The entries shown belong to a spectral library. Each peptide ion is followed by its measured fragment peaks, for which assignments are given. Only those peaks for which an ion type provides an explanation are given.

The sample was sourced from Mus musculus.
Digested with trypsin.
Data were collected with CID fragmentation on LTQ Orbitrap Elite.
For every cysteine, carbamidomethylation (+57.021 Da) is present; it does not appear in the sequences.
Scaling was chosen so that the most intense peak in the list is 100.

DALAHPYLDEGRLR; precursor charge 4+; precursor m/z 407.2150
480.596;100 = y12³⁺
442.902;71 = y11³⁺
187.071;14 = b2
159.076;11 = a2
300.155;7 = b3
559.800;5 = y9²⁺
419.223;5 = y10³⁺
282.144;4 = b3-H2O
373.536;4 = y9³⁺
251.167;3 = y4²⁺
315.688;2 = y5²⁺
504.276;2 = y13³⁺
508.253;2 = b5
209.103;1 = int. AH
272.161;1 = a3
How sure: 0.99

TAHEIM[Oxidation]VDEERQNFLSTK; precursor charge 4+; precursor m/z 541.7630
683.834;100 = y11²⁺
733.367;88 = y12²⁺
626.320;68 = y10²⁺
526.015;36 = precursor-CH4SO⁴⁺ 13C
457.208;33 = b8²⁺
350.160;31 = b6²⁺
525.765;30 = precursor-CH4SO⁴⁺
699.312;28 = b6
561.798;26 = y9²⁺
448.276;24 = y4
341.155;23 = b6-H2O²⁺
785.352;19 = b13²⁺
399.695;19 = b7²⁺
552.278;15 = b5
595.342;15 = y5
489.246;13 = y12³⁺
572.927;12 = b14³⁺
675.324;11 = y11-NH3²⁺
724.859;10 = y12-NH3²⁺
335.193;10 = y3
724.363;9 = y12-H2O²⁺
798.381;8 = b7
806.883;8 = y13²⁺
858.887;8 = b14²⁺
497.279;7 = y8²⁺
674.829;7 = y11-H2O²⁺
617.318;7 = y10-H2O²⁺
664.654;7 = y16³⁺
456.225;6 = y11³⁺
709.387;6 = y6
617.812;6 = y10-NH3²⁺
523.903;6 = b13³⁺
How sure: 0.99

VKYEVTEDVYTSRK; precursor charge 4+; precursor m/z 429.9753
549.775;100 = y9²⁺
499.251;46 = y8²⁺
366.852;29 = y9³⁺
539.942;22 = y13³⁺
310.176;21 = b5²⁺
434.730;16 = y7²⁺
520.276;13 = b4
497.585;12 = y12³⁺ 13C
425.473;12 = precursor-H2O⁴⁺
377.217;11 = y6²⁺
619.345;11 = b5
425.724;11 = precursor-H2O⁴⁺ 13C
497.246;10 = y12³⁺
360.700;10 = b6²⁺
599.308;7 = y10²⁺
399.875;5 = y10³⁺
327.682;5 = y5²⁺
490.243;4 = y8-H2O²⁺
351.694;4 = b6-H2O²⁺
293.112;4 = int. YE
540.768;4 = y9-H2O²⁺
491.297;3 = y4
482.736;3 = b8²⁺
228.171;3 = b2
136.076;3 = imm. Y
173.128;3 = int. VT-CO
201.123;3 = int. VT
532.268;3 = b9²⁺
129.102;2 = y1-H2O
590.305;2 = y10-H2O²⁺
How sure: 0.99

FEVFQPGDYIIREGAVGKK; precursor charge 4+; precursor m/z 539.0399
751.919;100 = y14²⁺
626.681;99 = y17³⁺ 13C
501.615;77 = y14³⁺
626.347;76 = y17³⁺
277.118;38 = b2
651.313;37 = b5
479.296;28 = y9²⁺
593.659;26 = y16³⁺ 13C
674.883;25 = y12²⁺
617.369;23 = y11²⁺
593.324;20 = y16³⁺
376.186;20 = b3
249.123;18 = a2
523.255;16 = b4
703.393;15 = y13²⁺
270.108;9 = int. PGD
411.915;8 = y11³⁺
920.412;7 = b8
375.201;6 = int. VFQ
743.414;5 = y14-H2O²⁺ 13C
495.261;5 = a4
742.914;5 = y14-H2O²⁺
669.362;4 = y18³⁺
1083.474;4 = b9
276.134;4 = int. FQ
526.835;4 = y10-H2O²⁺
815.952;3 = y15²⁺
544.301;3 = y15³⁺
807.434;3 = y15-NH3²⁺
450.257;3 = y12³⁺
634.290;3 = b5-NH3
623.319;3 = a5
633.301;3 = b5-H2O
422.752;2 = y8²⁺
How sure: 0.99